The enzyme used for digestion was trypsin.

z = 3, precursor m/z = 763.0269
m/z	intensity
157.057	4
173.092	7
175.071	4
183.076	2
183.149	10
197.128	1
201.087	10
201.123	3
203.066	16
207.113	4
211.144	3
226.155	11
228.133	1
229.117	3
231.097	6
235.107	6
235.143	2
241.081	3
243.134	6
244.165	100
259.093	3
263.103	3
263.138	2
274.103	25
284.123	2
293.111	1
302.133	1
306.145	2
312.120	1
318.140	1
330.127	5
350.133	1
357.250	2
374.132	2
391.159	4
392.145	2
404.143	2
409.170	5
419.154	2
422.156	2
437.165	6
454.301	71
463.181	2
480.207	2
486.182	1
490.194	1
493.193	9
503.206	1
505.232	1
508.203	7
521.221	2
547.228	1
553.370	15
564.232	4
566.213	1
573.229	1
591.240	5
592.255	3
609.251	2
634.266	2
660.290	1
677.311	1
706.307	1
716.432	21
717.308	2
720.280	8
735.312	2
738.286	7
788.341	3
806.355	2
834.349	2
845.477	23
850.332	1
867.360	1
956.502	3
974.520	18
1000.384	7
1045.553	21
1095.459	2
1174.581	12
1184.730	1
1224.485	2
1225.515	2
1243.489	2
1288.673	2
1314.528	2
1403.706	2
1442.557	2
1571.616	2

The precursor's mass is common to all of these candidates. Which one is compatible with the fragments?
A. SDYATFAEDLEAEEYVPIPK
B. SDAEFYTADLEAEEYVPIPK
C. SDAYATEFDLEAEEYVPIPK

C (SDAYATEFDLEAEEYVPIPK). The b and y ion matches total 13 for A, 13 for B and 15 for C.

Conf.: 99%
Explained peaks:
173.092,int(AT)
175.071,a2
183.076,int(EA-H2O)
183.149,int(PI-CO)
197.128,int(VP)
201.087,int(EA)
201.123,int(DL-CO)
203.066,b2
207.113,int(AY-CO)
211.144,int(PI)
226.155,y2-H2O
229.117,int(DL)
231.097,int(TE)
235.107,int(AY)
235.143,int(YV-CO)
241.081,int(EE-H2O)
243.134,int(LE)
244.165,y2
259.093,int(EE)
263.103,int(FD)
263.138,int(YV)
274.103,b3
284.123,int(ATE-H2O)
293.111,int(EY)
302.133,int(ATE)
306.145,int(AYA)
312.120,int(EAE-H2O)
330.127,int(EAE)
350.133,int(DAY)
357.250,y3
374.132,int(EFD-H2O)
392.145,int(EFD)
404.143,int(EEY-H2O)
409.170,a4
419.154,b4-H2O
422.156,int(EEY)
437.165,b4
454.301,y4
480.207,a5
490.194,b5-H2O
493.193,int(TEFD)
505.232,int(EFDL)
508.203,b5
521.221,int(EEYV)
553.370,y5
591.240,b6-H2O
609.251,b6
716.432,y6
720.280,b7-H2O
738.286,b7
845.477,y7
956.502,y8-H2O
974.520,y8
1000.384,b9
1045.553,y9
1095.459,b10-H2O